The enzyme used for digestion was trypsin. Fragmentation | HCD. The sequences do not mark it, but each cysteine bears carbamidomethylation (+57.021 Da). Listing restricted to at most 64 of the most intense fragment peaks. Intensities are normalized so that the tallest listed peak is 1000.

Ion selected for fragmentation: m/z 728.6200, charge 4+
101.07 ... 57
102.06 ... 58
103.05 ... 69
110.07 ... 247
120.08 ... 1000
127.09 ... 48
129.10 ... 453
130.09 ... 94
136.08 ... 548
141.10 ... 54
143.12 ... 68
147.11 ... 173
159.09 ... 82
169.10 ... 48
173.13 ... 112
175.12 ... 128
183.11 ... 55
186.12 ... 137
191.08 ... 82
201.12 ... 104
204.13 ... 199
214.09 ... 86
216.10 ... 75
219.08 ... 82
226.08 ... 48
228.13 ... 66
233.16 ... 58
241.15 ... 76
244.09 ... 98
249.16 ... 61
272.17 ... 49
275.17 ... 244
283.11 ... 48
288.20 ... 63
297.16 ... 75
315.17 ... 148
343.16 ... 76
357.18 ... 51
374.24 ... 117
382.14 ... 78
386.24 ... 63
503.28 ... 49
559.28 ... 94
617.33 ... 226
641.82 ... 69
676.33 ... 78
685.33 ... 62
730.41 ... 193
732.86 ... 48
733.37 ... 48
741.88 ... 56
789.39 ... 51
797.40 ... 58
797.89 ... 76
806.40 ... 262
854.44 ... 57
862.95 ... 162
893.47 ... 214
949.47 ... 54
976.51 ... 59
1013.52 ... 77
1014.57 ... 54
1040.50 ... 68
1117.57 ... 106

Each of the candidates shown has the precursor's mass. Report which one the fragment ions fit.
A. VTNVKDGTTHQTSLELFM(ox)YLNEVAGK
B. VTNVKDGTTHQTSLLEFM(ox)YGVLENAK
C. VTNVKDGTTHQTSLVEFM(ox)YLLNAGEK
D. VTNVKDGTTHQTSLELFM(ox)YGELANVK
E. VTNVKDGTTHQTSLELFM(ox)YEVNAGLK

It's A: VTNVKDGTTHQTSLELFM(ox)YLNEVAGK. Matched b and y ions by option: 17 for A, 11 for B, 7 for C, 12 for D and 12 for E.

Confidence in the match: very strong, 99%
Marked peaks:
* 101.07 = Imm-Q
* 102.06 = Imm-E
* 110.07 = Imm-H
* 120.08 = Imm-F
* 129.10 = y1-H2O
* 130.09 = y1-NH3
* 136.08 = Imm-Y
* 147.11 = y1
* 173.13 = a2
* 183.11 = b2-H2O
* 186.12 = y2-H2O
* 201.12 = b2
* 204.13 = y2
* 216.10 = int TN
* 226.08 = int NE-H2O
* 228.13 = int LN
* 244.09 = int NE
* 275.17 = y3
* 297.16 = b3-H2O
* 315.17 = b3
* 343.16 = int NEV
* 357.18 = int LNE
* 374.24 = y4
* 503.28 = y5
* 617.33 = y6
* 641.82 = b12++
* 676.33 = b13-H2O++
* 685.33 = b13++
* 730.41 = y7
* 732.86 = b14-H2O++
* 733.37 = y19+++
* 741.88 = b14++
* 797.40 = b15-H2O++
* 797.89 = b15-NH3++
* 806.40 = b15++
* 854.44 = b16-NH3++
* 862.95 = b16++
* 893.47 = y8
* 976.51 = y9-CH4SO
* 1040.50 = y9